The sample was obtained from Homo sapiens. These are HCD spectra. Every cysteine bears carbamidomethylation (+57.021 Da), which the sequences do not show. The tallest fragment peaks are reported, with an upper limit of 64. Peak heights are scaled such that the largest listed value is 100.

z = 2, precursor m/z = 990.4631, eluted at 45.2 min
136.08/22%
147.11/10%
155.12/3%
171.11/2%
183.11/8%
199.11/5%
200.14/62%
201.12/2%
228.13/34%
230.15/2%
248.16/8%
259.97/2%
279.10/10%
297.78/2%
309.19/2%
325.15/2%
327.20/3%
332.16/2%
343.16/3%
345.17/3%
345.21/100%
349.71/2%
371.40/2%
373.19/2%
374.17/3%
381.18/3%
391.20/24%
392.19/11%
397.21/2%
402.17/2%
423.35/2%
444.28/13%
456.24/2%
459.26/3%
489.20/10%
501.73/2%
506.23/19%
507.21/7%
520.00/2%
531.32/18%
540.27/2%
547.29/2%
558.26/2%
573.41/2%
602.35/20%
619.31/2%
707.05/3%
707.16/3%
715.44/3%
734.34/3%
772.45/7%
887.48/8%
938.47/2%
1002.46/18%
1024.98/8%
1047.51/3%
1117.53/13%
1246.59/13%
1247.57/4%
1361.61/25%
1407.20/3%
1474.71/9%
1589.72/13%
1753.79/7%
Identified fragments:
y1 +K	147.11
y2 +T	248.16
y3 +P	345.21
y4 +V	444.28
y5 +S	531.32
y6 +A	602.35
y7 +I	715.44
y8 +G	772.45
y9 +D	887.48
y11 +DD	1117.53
y12 +E	1246.59
y13 +D	1361.61
y14 +L	1474.71
y15 +D	1589.72
b2 +NL	228.13
b3 +Y	391.20
b4 +D	506.23
b5 +L	619.31
b6 +D	734.34
y2-H2O	230.15
y3-H2O	327.20
b3-H2O	373.19
b3-NH3	374.17
b4-NH3	489.20
a2	200.14
GI internal	171.11
PT internal	199.11
YD internal	279.10
YDLD internal	507.21
imm(Y)	136.08
Suggested sequence: NLYDLDEDDDGIASVPTK [99%]
Monoisotopic mass: 1978.9007 Da
Error: +5.5 ppm
Backbone bonds with an ion: 15 of 17
Taxon: Homo sapiens
Precursor neutral mass: 1978.912 Da
Stretches of unproven order: N1-L2